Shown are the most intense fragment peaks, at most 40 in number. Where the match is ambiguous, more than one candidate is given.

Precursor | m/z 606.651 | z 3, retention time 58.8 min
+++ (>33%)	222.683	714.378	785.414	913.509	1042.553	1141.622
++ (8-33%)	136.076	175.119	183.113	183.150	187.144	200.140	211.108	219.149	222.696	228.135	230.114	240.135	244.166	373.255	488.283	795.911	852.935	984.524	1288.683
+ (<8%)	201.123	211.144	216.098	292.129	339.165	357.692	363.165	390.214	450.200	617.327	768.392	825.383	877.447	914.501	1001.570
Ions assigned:
175.119,y1
373.255,y3
488.283,y4
617.327,y5
714.378,y6
357.692,y6²⁺
785.414,y7
913.509,y8
1042.553,y9
1141.622,y10
1288.683,y11
795.911,y14²⁺
852.935,y15²⁺
228.135,b2
768.392,y7-NH3
211.108,b2-NH3
200.140,a2
216.098,SQ internal
363.165,SQF internal
450.200,SSQF internal
Best match: LNSSQFVEKAPEDVVR (confidence 99%)
Modified residues: none
Matched intensity: 67%
Protein: valine--tRNA ligase (KK1_014623, A0A151SWL9)
Location: 896-911
Neutral mass: 1816.931 Da
Residues whose order the peaks leave open: S3-Q5

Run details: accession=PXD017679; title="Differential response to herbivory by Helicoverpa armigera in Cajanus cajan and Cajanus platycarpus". Sample origin: Cajanus cajan. Leaf proteomes of pod borer susceptible Cajanus cajan and resistant wild relative Cajanus platycarpus are compared after Helicoverpa armigera herbivory. The design likely includes control and herbivore-fed leaves at time points such as 96 h. Proteins were cut into peptides with trypsin. Instrument for these spectra: Q Exactive HF.